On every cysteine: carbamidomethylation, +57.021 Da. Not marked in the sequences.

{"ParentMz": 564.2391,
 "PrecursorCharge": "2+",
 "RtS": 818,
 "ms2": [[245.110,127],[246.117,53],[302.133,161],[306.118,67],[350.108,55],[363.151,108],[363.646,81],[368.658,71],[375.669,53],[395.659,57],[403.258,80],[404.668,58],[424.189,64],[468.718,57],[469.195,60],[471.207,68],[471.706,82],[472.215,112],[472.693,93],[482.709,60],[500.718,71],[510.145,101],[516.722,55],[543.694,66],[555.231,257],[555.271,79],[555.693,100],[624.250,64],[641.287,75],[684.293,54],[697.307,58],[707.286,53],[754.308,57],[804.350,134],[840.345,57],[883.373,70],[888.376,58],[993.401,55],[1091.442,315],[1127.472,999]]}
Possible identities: {"DAHYHTTGPE": 0.99}
Modifications: none
Theoretical neutral mass: 1126.4680 Da
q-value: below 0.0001
Protein match: Cysteine synthase (CCNA_01493, A0A0H3C9I7)
Protein positions: 159-168
Organism: Caulobacter vibrioides
Residues the ladder does not order: D1-A2, P9-E10
Labelled peaks: 245.11: y2, 302.13: y3, 306.12: b3-H2O, 363.15: b6^2, 404.67: b7-H2O^2, 471.21: y8^2, 555.23: parent-H2O^2, 624.25: b5, 641.29: y6, 707.29: b6-H2O, 804.35: y7, 883.37: b8, 1127.47: parent

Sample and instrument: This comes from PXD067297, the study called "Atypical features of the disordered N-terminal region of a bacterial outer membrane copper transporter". Sampled organism(s): Caulobacter vibrioides NA1000. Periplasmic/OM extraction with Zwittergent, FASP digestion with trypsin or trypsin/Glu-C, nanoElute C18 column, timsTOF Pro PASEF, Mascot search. Sample conditions: strain: NA1000; medium: PYE. Protease used: trypsin. Recorded on timsTOF Pro.